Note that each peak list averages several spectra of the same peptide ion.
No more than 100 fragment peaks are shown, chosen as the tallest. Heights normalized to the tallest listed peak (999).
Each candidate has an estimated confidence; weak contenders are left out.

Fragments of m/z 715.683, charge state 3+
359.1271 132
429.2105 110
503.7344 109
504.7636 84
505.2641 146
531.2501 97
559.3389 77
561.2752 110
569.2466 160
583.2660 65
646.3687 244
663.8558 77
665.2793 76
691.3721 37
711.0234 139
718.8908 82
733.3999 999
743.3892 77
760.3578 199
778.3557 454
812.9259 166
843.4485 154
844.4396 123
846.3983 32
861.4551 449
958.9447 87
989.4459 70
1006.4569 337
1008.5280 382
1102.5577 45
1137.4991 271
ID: EVSPHDIPMMFQSSGELLK
Posterior probability: 0.99
PTMs: none
Calculated mass: 2144.0282 Da
Peak labels:
y5: 559.3389
y6: 646.3687
y7: 733.3999
y8: 861.4551
y9: 1008.5280
y9^2+: 504.7636
y17^2+: 958.9447
b6: 665.2793
b7: 778.3557
b9: 1006.4569
b9^2+: 503.7344
b10: 1137.4991
b10^2+: 569.2466
y8-H2O: 843.4485
y8-NH3: 844.4396
y10-H2O^2+: 561.2752
b7-H2O: 760.3578
b8-H2O^2+: 429.2105

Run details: Biological source: Zea mays. Fragmentation | CID.